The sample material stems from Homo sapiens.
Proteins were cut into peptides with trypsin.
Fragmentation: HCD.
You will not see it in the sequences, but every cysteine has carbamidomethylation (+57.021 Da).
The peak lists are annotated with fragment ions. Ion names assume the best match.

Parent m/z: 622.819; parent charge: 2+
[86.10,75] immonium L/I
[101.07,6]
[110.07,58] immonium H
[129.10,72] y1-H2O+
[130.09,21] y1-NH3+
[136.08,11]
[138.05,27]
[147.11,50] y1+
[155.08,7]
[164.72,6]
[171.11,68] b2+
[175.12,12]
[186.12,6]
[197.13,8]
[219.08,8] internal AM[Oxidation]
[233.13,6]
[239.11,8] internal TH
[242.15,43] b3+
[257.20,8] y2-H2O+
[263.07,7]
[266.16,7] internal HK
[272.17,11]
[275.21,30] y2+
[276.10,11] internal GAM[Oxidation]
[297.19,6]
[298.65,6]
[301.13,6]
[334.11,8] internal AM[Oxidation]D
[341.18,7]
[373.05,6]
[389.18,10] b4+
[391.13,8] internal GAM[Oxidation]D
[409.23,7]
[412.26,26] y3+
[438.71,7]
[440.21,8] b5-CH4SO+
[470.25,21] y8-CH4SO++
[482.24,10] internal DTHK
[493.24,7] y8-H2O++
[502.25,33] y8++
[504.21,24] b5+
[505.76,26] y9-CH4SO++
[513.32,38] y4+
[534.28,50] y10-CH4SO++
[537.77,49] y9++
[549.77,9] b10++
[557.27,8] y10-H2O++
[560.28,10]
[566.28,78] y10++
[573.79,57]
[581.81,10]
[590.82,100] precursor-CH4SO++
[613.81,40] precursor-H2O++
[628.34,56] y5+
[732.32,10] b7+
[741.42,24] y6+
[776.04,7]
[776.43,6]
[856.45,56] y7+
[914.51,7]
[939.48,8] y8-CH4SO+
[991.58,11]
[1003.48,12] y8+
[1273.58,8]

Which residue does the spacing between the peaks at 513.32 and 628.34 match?
Difference 115.02, in line with aspartate (D) (residue mass 115.03).

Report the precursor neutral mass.
Subtract 1.00728 from the m/z and multiply the result by 2: 1243.623 Da.

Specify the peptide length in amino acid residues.
The peptide is 11 residues long.

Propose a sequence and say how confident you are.
LGAM[Oxidation]DIDTHKK, probability 99%